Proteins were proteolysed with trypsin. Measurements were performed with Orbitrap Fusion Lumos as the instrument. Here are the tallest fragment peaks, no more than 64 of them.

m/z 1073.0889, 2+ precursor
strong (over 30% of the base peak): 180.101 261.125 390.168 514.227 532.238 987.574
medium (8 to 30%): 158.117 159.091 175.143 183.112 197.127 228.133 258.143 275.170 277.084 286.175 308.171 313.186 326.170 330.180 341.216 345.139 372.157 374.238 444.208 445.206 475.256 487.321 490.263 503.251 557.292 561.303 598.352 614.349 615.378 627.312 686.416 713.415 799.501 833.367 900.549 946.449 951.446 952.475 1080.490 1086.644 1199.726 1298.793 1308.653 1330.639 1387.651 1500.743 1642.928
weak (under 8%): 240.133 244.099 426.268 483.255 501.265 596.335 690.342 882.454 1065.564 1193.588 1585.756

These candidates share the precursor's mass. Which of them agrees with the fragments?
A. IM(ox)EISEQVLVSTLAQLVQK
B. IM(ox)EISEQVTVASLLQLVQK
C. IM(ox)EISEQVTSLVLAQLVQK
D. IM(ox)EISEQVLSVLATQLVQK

Answer: A
Matched b and y ions stand at 16 for A, 11 for B, 13 for C and 13 for D.

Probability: 99%
Marked peaks: b(2)-CH4SO = 197.13, y(2)-NH3 = 258.14, b(2) = 261.13, y(2) = 275.17, internal TLA = 286.18, internal LAQ = 313.19, b(3)-CH4SO = 326.17, internal QVL = 341.22, internal SEQ = 345.14, b(3)-H2O = 372.16, y(3) = 374.24, b(3) = 390.17, internal LAQL = 426.27, internal SEQV = 444.21, a(4) = 475.26, y(4) = 487.32, b(4) = 503.25, y(5)-NH3 = 598.35, y(5) = 615.38, y(6) = 686.42, y(7) = 799.50, b(8)-CH4SO = 882.45, y(8) = 900.55, b(8) = 946.45, y(9) = 987.57, y(10) = 1086.64, y(11) = 1199.73, y(12) = 1298.79, y(15) = 1642.93